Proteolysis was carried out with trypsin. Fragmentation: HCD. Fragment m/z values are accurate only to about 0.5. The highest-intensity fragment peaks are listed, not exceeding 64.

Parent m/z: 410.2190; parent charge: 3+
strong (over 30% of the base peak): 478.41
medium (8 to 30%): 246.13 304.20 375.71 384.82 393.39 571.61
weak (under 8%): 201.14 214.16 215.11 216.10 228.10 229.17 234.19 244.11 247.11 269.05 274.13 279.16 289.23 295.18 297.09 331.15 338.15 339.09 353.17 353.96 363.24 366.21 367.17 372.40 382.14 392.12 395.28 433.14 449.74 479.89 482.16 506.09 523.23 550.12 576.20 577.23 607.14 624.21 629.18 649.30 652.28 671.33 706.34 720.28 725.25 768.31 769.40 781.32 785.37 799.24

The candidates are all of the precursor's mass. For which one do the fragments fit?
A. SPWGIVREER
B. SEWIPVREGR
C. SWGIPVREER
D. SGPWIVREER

Answer: C
Matches (b and y ions) = 5 for A, 1 for B, 10 for C and 4 for D.

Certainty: confident, 99%
Peaks accounted for: 478.41 [y8++]; 246.13 [a2]; 393.39 [y6++]; 571.61 [y9++]; 304.20 [y2]; 274.13 [b2]; 768.31 [y6-NH3]; 449.74 [y7++]; 769.40 [y6-NH3 13C]